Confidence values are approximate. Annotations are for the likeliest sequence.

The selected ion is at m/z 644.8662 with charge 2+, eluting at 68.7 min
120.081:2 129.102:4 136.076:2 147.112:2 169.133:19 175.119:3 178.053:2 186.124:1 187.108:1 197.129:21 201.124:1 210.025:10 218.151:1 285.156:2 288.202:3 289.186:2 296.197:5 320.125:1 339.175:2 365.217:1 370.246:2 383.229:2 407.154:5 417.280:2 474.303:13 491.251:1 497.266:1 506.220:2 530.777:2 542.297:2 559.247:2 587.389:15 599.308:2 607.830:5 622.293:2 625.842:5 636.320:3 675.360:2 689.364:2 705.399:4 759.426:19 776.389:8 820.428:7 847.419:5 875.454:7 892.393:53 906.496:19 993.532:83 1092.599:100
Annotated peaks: 147.112: y1 +K | 218.151: y2 +A | 289.186: y3 +A | 417.280: y4 +K | 474.303: y5 +G | 587.389: y6 +I | 759.426: y8 +GD | 906.496: y9 +F | 993.532: y10 +S | 497.266: y10++ | 1092.599: y11 +V | 197.129: b2 +PV | 296.197: b3 +V | 383.229: b4 +S | 129.102: y1-H2O | 201.124: y2-NH3 | 365.217: b4-H2O | 169.133: a2 | 186.124: int(GK) | 187.108: int(VS) | 320.125: int(FGD) | 370.246: int(IGKA) | 407.154: int(SFGD) | 120.081: imm. F
ID: PVVSFGDIGKAAK
Estimated confidence: confident
Modified residues: none
Calculated mass: 1287.7187 Da
Precursor error: -0.7 ppm
Share of listed intensity explained: 70%
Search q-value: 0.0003
From protein: Uncharacterized protein (CHLRE_05g241950v5, A8I528)
Taxon: Chlamydomonas reinhardtii
Measured neutral mass: 1287.718 Da
Stretches of unproven order: P1-V2, G6-D7

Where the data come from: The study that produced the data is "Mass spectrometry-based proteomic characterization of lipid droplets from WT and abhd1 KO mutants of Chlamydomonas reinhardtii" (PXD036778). Organism(s): Chlamydomonas reinhardtii. Experimental condition: material: isolated lipid droplets; treatment: nitrogen starvation; genotype: wild type. The enzyme used for digestion was trypsin. Instrument = Q Exactive HF.